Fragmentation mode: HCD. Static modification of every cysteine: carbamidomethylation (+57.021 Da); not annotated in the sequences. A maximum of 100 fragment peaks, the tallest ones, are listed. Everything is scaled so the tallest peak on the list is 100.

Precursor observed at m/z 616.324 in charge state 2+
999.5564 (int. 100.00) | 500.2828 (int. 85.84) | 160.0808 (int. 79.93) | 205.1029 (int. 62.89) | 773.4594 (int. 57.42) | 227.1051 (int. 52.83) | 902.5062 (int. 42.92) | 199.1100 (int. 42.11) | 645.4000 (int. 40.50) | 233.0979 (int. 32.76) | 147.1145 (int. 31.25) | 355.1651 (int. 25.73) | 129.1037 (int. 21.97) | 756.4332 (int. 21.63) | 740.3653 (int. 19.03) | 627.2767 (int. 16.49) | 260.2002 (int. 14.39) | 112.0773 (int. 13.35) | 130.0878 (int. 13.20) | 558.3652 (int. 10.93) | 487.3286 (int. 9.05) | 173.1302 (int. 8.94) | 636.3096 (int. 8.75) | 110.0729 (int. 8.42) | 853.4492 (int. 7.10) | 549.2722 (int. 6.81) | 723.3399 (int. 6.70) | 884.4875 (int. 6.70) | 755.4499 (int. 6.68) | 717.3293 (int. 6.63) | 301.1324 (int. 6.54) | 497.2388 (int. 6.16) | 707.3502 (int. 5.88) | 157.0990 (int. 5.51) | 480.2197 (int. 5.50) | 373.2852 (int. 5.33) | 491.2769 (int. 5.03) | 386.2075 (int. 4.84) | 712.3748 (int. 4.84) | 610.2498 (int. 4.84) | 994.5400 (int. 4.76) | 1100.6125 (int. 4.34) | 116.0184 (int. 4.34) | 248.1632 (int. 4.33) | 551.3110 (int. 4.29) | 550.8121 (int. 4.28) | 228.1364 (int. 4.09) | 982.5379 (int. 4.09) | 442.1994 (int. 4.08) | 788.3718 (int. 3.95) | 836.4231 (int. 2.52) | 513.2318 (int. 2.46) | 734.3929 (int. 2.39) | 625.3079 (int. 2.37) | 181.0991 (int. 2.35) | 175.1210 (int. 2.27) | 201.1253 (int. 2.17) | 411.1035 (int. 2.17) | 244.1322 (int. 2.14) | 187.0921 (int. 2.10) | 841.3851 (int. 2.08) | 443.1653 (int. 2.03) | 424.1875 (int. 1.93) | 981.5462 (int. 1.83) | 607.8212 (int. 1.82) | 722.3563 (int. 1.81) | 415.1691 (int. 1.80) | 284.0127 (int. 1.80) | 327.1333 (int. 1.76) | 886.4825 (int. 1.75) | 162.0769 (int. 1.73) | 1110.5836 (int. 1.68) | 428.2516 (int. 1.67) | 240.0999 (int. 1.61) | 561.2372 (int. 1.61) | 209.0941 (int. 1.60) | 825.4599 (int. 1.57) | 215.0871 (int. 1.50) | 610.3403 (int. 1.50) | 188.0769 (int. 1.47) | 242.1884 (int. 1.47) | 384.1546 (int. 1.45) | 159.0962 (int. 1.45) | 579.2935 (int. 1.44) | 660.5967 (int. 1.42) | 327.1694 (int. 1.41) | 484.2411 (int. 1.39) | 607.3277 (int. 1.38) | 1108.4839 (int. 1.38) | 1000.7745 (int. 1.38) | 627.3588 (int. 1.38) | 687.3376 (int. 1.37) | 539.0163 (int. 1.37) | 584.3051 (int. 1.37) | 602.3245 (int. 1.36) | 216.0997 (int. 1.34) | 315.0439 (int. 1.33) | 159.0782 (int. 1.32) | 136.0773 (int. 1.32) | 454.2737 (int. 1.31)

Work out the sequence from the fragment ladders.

The precursor, m/z 616.324 with charge state 2+, has neutral mass 1230.633 Da.

Stepping through the y ions from the C-terminus, beginning from water plus a proton (19.018):
y1 147.1145: +128.0967 = K
y2 260.2002: +113.0857 = L/I
y3 373.2852: +113.0850 = L/I
y4 487.3286: +114.0434 = N
y5 558.3652: +71.0366 = A
y6 645.4000: +87.0348 = S
y7 773.4594: +128.0594 = Q
y8 902.5062: +129.0468 = E
y9 999.5564: +97.0502 = P
y10 1100.6125: +101.0561 = T
End of the y ladder to MH+: 131.03 = M

The matching peptide is MTPEQSANLLK; 1230.628 Da is its calculated mass. Note that the steps do not separate L from I.

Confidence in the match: 99%
Fragment matches: 147.1145 is y_1 | 260.2002 is y_2 | 373.2852 is y_3 | 487.3286 is y_4 | 558.3652 is y_5 | 645.4000 is y_6 | 773.4594 is y_7 | 902.5062 is y_8 | 999.5564 is y_9 | 500.2828 is y_9^2+ | 1100.6125 is y_10 | 550.8121 is y_10^2+ | 233.0979 is b_2 | 129.1037 is y_1-H2O | 130.0878 is y_1-NH3 | 242.1884 is y_2-H2O | 755.4499 is y_7-H2O | 756.4332 is y_7-NH3 | 884.4875 is y_8-H2O | 981.5462 is y_9-H2O | 982.5379 is y_9-NH3 | 491.2769 is y_9-H2O^2+ | 215.0871 is b_2-H2O | 205.1029 is a_2 | 607.3277 is precursor-H2O^2+ | 159.0782 is int(SA) | 181.0991 is int(TP-H2O) | 199.1100 is int(TP) | 209.0941 is int(PE-H2O) | 216.0997 is int(QS) | 227.1051 is int(PE) | 228.1364 is int(NL) | 355.1651 is int(PEQ) | 386.2075 is int(SANL) | 442.1994 is int(PEQS) | 627.2767 is int(PEQSAN) | 551.3110 is y_10^2+ isotope